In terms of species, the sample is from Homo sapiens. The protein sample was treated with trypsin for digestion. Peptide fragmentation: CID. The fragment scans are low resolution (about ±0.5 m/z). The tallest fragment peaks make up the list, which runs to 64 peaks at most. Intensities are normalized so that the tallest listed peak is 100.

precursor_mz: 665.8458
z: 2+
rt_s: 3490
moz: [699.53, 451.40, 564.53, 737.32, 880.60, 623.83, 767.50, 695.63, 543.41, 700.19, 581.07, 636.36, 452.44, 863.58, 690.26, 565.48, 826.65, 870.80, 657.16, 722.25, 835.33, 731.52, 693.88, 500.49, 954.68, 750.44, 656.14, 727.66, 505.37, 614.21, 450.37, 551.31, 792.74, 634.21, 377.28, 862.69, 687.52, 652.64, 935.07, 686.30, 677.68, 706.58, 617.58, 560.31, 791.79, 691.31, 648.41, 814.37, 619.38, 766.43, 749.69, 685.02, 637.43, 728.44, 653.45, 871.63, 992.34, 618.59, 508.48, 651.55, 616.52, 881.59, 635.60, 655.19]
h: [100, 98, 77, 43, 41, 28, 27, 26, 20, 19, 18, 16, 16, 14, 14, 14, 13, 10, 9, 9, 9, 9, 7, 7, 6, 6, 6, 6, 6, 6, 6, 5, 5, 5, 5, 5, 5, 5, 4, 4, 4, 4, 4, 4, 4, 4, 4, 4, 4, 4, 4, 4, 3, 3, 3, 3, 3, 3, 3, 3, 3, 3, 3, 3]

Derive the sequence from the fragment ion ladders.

Precursor at m/z 665.8458 and 2+, hence neutral mass 1329.677 Da.

y series (read from the C-terminus; start 19.018, water plus a proton):
y1 451.40: +432.38 = K(+304.21)
y2 564.53: +113.13 = L/I
y3 695.63: +131.10 = M
y4 826.65: +131.02 = M
y5 954.68: +128.03 = Q
Difference between MH+ and the last y ion: 376.00 = a stretch of undetermined residues

From a start of one proton (1.007), the b ions read from the N-terminal end:
b? 377.28: +376.27 = a stretch of undetermined residues
b? 505.37: +128.09 = Q
b? 636.36: +130.99 = M
b? 767.50: +131.14 = M
b? 880.60: +113.10 = L/I
From the final b ion to the whole peptide (MH+ minus water): 432.07 = K(+304.21)

Partial sequence: [376.27 Da]QMMLK(tmtpro). Leu and Ile weigh the same, so both are written L.

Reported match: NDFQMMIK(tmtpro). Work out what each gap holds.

376.27 = NDF (calculated 376.138)
The whole peptide comes to 1329.675 Da, against 1329.677 measured.

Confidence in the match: 99%
Peak identities: b3 (377.28) | y1 (451.40) | y1 13C (452.44) | b4 (505.37) | y2 (564.53) | y2 13C (565.48) | b5-NH3 (619.38) | b5 (636.36) | b5 13C (637.43) | prec-H2O++ (657.16) | y3 (695.63) | b6-NH3 (750.44) | b6 (767.50) | y4 (826.65) | b7 (880.60) | b7 13C (881.59) | y5 (954.68)